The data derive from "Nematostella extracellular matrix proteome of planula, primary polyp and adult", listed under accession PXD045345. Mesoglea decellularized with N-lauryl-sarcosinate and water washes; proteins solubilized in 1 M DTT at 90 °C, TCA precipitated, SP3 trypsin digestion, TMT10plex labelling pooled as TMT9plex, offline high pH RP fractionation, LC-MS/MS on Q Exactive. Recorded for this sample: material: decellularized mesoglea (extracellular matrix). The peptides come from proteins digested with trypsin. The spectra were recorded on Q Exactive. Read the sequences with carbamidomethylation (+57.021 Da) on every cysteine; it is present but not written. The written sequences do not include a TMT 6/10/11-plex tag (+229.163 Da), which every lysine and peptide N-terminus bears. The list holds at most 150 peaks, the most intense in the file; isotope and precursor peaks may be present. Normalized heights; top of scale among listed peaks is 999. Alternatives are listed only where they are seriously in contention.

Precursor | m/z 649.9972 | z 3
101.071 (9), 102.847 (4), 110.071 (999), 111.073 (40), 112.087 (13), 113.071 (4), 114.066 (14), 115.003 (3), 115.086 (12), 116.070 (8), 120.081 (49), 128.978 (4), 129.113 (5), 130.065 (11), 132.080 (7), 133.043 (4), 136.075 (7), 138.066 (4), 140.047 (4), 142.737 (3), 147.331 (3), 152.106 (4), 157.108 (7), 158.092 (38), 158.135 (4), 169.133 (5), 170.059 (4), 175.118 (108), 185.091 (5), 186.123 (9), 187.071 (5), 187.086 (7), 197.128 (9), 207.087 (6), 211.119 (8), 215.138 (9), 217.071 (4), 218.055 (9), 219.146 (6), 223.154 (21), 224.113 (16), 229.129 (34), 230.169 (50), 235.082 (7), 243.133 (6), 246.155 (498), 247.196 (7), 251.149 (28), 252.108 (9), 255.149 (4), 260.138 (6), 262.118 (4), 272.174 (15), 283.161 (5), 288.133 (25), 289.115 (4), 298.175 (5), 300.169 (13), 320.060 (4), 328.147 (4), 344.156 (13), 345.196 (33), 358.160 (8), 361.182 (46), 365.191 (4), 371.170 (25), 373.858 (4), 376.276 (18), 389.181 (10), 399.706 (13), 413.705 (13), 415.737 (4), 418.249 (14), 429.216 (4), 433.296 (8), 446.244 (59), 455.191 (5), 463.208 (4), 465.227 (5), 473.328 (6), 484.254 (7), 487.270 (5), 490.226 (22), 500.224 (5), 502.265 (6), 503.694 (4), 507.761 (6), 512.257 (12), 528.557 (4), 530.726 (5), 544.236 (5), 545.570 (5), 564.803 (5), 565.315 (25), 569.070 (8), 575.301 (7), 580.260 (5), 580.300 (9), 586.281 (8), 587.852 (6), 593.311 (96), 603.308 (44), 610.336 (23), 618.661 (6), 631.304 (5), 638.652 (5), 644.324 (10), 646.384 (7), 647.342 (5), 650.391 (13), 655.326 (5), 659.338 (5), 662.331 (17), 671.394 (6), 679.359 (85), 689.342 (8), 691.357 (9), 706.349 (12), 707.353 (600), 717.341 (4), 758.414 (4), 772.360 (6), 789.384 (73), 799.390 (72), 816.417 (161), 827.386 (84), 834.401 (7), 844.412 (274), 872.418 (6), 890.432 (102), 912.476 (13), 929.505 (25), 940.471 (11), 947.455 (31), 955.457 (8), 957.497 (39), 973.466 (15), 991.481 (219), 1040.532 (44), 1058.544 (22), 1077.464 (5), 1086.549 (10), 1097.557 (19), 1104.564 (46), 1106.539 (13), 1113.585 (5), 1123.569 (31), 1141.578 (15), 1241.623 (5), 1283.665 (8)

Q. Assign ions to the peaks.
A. 175.118: y1 +R | 246.155: y2 +A | 361.182: y3 +D | 490.226: y4 +E | 603.308: y5 +L | 789.384: y6 +W | 890.432: y7 +T | 991.481: y8 +T | 1104.564: y9 +L | 1241.623: y10 +H | 345.196: b1 +D | 446.244: b2 +T | 593.311: b3 +F | 707.353: b4 +N | 844.412: b5 +H | 957.497: b6 +L | 1058.544: b7 +T | 580.300: b8 2+ +T | 157.108: y1-H2O | 158.092: y1-NH3 | 229.129: y2-NH3 | 344.156: y3-NH3 | 586.281: y5-NH3 | 772.360: y6-NH3 | 872.418: y7-H2O | 973.466: y8-H2O | 1086.549: y9-H2O | 575.301: b3-H2O | 689.342: b4-H2O | 827.386: b5-NH3 | 413.705: b5-H2O 2+ | 940.471: b6-NH3 | 1040.532: b7-H2O | 1141.578: b8-H2O | 418.249: a2 | 565.315: a3 | 679.359: a4 | 816.417: a5 | 929.505: a6 | 644.324: precursor-NH3 3+ | 187.071: DA internal | 197.128: LT-H2O internal | 215.138: LT internal | 223.154: HL-CO internal | 224.113: NH-CO internal | 243.133: LE internal | 251.149: HL internal | 252.108: NH internal | 260.138: TW-CO internal | 262.118: FN internal | 272.174: WL-CO internal | 288.133: TW internal | 300.169: WL internal | 358.160: LED internal | 365.191: NHL internal | 371.170: TTW-H2O internal | 389.181: TTW internal | 500.224: TFNH internal | 502.265: LTTW internal | 512.257: FNHL internal | 544.236: WLED internal | 110.071: imm H | 112.087: imm R-NH3 | 120.081: imm F | 129.113: imm R | 230.169: cleaved tag | 111.073: imm H 13C

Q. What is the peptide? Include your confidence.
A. DTFNHLTTWLEDAR
Confidence in the match: high

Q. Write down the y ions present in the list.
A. y1, y2, y3, y4, y5, y6, y7, y8, y9 and y10.

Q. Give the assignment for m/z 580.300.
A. Identity of m/z 580.300: b8 2+ - the first 8 residues (DTFNHLTT), charge 2+.

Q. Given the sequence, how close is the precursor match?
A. Calc. m/z 649.9969, error +0.4 ppm.